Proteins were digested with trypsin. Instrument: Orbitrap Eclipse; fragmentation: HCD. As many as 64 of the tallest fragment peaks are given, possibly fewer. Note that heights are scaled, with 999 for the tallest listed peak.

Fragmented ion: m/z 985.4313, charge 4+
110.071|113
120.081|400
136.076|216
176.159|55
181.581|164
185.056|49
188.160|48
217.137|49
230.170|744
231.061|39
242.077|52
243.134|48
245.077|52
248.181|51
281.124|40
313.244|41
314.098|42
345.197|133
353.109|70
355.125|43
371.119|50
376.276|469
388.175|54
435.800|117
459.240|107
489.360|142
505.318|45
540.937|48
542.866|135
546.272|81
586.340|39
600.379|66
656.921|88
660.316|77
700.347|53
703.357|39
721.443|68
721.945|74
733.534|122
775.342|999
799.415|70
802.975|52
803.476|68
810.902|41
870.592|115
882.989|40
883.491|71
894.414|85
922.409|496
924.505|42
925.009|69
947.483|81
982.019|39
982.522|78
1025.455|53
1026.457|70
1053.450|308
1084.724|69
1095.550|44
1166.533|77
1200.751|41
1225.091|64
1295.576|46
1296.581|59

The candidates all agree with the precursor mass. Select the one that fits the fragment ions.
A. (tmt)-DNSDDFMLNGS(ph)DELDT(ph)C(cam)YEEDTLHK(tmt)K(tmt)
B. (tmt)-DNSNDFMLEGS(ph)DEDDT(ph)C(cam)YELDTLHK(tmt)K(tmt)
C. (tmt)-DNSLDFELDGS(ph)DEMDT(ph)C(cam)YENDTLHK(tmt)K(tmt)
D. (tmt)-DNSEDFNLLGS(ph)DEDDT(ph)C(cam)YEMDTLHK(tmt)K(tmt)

Candidate B: (tmt)-DNSNDFMLEGS(ph)DEDDT(ph)C(cam)YELDTLHK(tmt)K(tmt). A count of matched b and y ions gives 11 for A, 20 for B, 10 for C and 10 for D.

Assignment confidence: 0.99
Explained peaks: 775.342 b5 | 230.170 intact tag | 922.409 b6 | 376.276 y1 | 120.081 imm. F | 1053.450 b7 | 136.076 imm. Y | 542.866 y5^2 | 345.197 b1 | 733.534 y2 | 435.800 y3^2 | 870.592 y3 | 110.071 imm. H | 459.240 b2 | 656.921 y7^2 | 894.414 a6 | 546.272 b3 | 982.522 y12-H3PO4^2+i | 660.316 b4 | 1166.533 b8 | 721.945 y8^2+i | 883.491 y10^2+i | 925.009 y11-H3PO4^2+i | 1084.724 y5 | 803.476 y9^2+i | 721.443 y8^2 | 600.379 y6^2 | 1296.581 b9+i | 1025.455 a7 | 245.077 int(DE) | 802.975 y9^2 | 243.134 int(LE) | 1295.576 b9 | 924.505 y11-H3PO4^2 | 882.989 y10^2 | 231.061 int(DD) | 982.019 y12-H3PO4^2